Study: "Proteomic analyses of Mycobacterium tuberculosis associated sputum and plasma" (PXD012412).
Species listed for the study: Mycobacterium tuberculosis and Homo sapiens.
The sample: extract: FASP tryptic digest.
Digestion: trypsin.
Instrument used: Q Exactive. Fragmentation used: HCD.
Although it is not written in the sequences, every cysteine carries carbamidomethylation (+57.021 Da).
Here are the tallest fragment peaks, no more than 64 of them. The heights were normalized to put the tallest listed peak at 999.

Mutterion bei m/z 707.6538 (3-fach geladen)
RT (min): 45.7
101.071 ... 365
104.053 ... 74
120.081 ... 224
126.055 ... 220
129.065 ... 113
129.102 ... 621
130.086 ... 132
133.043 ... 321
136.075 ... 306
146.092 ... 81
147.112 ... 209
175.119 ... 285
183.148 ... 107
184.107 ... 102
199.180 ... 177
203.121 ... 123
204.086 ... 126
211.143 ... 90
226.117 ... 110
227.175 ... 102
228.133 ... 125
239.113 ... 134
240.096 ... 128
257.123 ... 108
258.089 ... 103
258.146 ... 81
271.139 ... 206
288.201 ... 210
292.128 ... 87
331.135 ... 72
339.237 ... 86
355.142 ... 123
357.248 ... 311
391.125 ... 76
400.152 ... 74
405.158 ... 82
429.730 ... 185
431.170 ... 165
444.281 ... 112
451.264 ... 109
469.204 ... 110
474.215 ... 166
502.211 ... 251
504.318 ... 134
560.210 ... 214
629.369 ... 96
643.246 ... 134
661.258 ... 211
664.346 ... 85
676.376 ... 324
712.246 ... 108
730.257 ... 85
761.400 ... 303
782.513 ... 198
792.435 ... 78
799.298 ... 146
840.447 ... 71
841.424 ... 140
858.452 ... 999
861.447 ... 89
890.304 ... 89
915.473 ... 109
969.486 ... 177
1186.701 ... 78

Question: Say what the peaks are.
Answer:
mz,ion
147.112,y1+
357.248,y3+
504.318,y4+
664.346,y5+
761.400,y6+
858.452,y7+
429.730,y7++
271.139,b3+
431.170,b4+
560.210,b5+
661.258,b6+
130.086,y1-NH3+
339.237,y3-H2O+
841.424,y7-NH3+
969.486,y8-NH3+
643.246,b6-H2O+
890.304,b8-H2O+
129.102,a2+
183.148,int(PL-CO)
211.143,int(PL)
226.117,int(QP)
228.133,int(VQ)
257.123,int(QQ)
258.089,int(PC)
355.142,int(PPC)
391.125,int(CET)
405.158,int(PCF)
502.211,int(PPCF)
101.071,Q immonium
120.081,F immonium
133.043,C(cam) immonium

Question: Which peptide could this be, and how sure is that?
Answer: GVNCETSCVQQPPCFPLK
Reliability: high

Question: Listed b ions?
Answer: b3, b4, b5 and b6.

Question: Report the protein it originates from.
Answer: Myeloperoxidase (MPO, P05164, Homo sapiens), residues 278 to 295.

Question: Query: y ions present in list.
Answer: y1, y3, y4, y5, y6 and y7.